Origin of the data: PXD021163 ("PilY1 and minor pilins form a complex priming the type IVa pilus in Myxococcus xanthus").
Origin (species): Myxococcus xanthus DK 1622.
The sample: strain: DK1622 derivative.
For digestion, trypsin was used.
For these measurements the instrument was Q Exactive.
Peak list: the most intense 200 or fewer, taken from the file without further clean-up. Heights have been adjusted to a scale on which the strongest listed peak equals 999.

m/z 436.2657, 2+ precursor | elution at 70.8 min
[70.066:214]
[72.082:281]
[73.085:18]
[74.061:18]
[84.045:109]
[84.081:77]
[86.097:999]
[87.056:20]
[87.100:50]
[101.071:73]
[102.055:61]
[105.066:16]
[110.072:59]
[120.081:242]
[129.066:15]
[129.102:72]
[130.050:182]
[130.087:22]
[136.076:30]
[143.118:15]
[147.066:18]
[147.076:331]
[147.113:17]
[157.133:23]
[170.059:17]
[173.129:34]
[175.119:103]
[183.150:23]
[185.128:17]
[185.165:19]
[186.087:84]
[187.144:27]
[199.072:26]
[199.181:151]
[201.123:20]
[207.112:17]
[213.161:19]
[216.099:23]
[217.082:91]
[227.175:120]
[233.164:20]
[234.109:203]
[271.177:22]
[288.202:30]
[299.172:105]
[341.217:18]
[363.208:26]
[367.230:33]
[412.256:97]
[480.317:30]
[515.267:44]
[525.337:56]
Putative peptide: LLANILSQ - 0.99
Chemical formula: C39H70N10O12 | Share of listed intensity explained: 64% | Backbone bonds with an ion: 5 of 7 | Protein: PIG-L family deacetylase (MXAN_6192, Q1CZ50) | Observed mass: 870.517 Da | Order taken from the database: A3-N4
Ion assignments: 84.045 Q-NH3 immonium, 86.097 L/I immonium, 87.056 N immonium, 87.100 L/I immonium iso1, 101.071 Q immonium, 129.066 y1-H2O, 130.050 y1-NH3, 147.076 y1, 157.133 LA-CO internal, 173.129 LS-CO internal, 185.128 LA internal, 186.087 AN internal, 199.181 a2, 201.123 LS internal, 216.099 y2-H2O, 217.082 y2-NH3, 227.175 b2, 234.109 y2, 299.172 LAN internal, 341.217 NIL internal, 412.256 b4, 525.337 b5